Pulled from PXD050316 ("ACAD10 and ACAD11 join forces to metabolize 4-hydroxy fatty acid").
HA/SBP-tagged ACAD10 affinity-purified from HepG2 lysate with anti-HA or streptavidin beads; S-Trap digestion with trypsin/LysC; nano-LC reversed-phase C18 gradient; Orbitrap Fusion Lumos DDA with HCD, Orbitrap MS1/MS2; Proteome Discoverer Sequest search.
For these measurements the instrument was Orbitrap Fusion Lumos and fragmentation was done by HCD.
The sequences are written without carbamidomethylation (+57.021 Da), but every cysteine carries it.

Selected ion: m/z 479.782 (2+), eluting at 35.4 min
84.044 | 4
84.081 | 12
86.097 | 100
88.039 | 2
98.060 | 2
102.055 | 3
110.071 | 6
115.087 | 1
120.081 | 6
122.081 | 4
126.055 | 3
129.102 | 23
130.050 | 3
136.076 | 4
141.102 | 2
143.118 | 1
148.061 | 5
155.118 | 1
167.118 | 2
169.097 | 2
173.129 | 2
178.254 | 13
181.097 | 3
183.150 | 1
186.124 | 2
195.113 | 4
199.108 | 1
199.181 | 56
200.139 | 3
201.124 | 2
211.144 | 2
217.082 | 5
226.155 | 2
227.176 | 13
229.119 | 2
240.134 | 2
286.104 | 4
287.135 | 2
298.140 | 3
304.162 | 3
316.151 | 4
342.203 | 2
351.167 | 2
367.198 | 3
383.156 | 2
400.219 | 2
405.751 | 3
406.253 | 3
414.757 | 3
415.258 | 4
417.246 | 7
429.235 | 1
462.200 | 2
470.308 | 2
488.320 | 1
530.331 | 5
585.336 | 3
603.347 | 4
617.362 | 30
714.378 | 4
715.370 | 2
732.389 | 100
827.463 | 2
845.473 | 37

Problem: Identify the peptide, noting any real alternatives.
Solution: ILDSLIRE
Assignment confidence: 0.99

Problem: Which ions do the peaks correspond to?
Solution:
imm(E-18): 84.044
imm(L/I): 86.097
imm(D): 88.039
imm(E): 102.055
y1-18: 130.050
y1: 148.061
SL-28 internal: 173.129
a2: 199.181
SL internal: 201.124
b2: 227.176
LD internal: 229.119
y2-17: 287.135
LDS-18 internal: 298.140
y2: 304.162
LDS internal: 316.151
b3: 342.203
y3-17: 400.219
b7^2+: 406.253
y3: 417.246
b4: 429.235
SLIR internal: 470.308
y4: 530.331
y5: 617.362
y6-18: 714.378
y6-17: 715.370
y6: 732.389
y7-18: 827.463
y7: 845.473

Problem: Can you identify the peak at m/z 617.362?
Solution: m/z: 617.362 | Ion: y5 | Description: the last 5 residues (SLIRE), charge 1+

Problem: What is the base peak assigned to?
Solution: m/z 732.389: y6, the last 6 residues (DSLIRE), charge 1+.

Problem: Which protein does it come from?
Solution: Desmoplakin (DSP, P15924), residues 120 to 127; it is shared, with other genes numbering 1.